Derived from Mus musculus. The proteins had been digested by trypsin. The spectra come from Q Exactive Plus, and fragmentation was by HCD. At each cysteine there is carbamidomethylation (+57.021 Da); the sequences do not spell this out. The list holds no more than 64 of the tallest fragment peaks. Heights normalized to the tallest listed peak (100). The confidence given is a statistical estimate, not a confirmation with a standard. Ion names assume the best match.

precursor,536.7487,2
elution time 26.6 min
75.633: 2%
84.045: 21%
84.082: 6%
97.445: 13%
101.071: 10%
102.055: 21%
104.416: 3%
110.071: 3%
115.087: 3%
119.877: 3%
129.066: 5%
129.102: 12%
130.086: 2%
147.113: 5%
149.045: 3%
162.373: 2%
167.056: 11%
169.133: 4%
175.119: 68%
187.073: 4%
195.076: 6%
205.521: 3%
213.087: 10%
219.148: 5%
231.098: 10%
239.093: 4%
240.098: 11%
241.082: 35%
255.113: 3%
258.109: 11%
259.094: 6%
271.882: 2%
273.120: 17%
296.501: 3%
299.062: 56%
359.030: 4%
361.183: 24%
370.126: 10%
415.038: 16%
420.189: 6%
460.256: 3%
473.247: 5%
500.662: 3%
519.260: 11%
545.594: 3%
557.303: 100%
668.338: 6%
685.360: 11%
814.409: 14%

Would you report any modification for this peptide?
No, none.

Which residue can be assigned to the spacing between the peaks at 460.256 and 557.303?
The distance between the peaks is 97.047, which fits the residue mass of proline (P), 97.053.

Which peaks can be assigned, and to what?
84.05,Imm-E-H2O
101.07,Imm-Q
102.06,a1
175.12,y1
187.07,GE internal
231.10,a2
240.10,EQ-H2O internal
241.08,b2-H2O
258.11,EQ internal
259.09,b2
361.18,y3
370.13,b3-H2O
460.26,y4
557.30,y5
668.34,y6-NH3
685.36,y6
814.41,y7

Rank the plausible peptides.
EEEQPVGER - almost certain

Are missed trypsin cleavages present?
No, none.

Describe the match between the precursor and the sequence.
Expected m/z 536.7489; deviation -0.4 ppm.

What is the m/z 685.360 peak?
The peak at m/z 685.360 is the ion y6, which here means the last 6 residues (QPVGER), charge 1+.